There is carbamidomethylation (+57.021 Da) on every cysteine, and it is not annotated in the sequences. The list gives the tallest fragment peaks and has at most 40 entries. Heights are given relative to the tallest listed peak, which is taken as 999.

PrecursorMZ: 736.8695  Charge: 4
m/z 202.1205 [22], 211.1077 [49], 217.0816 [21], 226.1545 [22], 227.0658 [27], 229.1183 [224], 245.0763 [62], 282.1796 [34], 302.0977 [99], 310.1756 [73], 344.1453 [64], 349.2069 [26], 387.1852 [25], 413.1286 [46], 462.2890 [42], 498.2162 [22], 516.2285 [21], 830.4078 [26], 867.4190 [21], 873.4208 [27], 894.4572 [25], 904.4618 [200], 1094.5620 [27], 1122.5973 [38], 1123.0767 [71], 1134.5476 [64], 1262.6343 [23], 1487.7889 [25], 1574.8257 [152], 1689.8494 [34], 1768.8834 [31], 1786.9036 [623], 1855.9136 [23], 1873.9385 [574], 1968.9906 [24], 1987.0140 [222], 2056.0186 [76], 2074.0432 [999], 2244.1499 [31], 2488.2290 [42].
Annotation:
  349.21 y3 +TTK
  462.29 y4 +L
  904.46 y8
  1134.55 y10 +TE
  1262.63 y11 +K
  1487.79 y13 +PK
  1574.83 y14 +S
  1689.85 y15 +D
  1786.90 y16 +P
  1873.94 y17 +S
  1987.01 y18 +L
  2074.04 y19 +S
  2244.15 y21 +GI
  1122.60 y21^2
  2488.23 y23 +DE
  229.12 b2 +EV
  1768.88 y16-H2O
  1855.91 y17-H2O
  1968.99 y18-H2O
  2056.02 y19-H2O
  211.11 b2-H2O
  310.18 b3-H2O
  217.08 internal ED-CO
  226.15 internal PK
  227.07 internal ED-H2O
  245.08 internal ED
  302.10 internal DEG
  344.15 internal VED
  387.19 internal EGIS
Best match: EVVEDEGISLSPDSPKKTEPTEDLTTK [0.99]
Modifications: none; Error: +1.4 ppm; Share of listed intensity explained: 92%; Bonds covered: 15 of 26; Source protein: AMP-activated protein kinase glycogen-binding domain-containing protein (SMACR_07073, A0A8S8ZLW7); Species: Sordaria macrospora; Residues whose order the peaks leave open: E1-V2, V3-E4, D5-E6, G7-I8, P15-K16, T18-E19, P20-D23, T25-K27

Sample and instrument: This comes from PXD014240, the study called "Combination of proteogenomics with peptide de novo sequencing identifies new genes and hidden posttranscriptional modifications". Source organism: Sordaria macrospora. Cleavage enzyme: trypsin.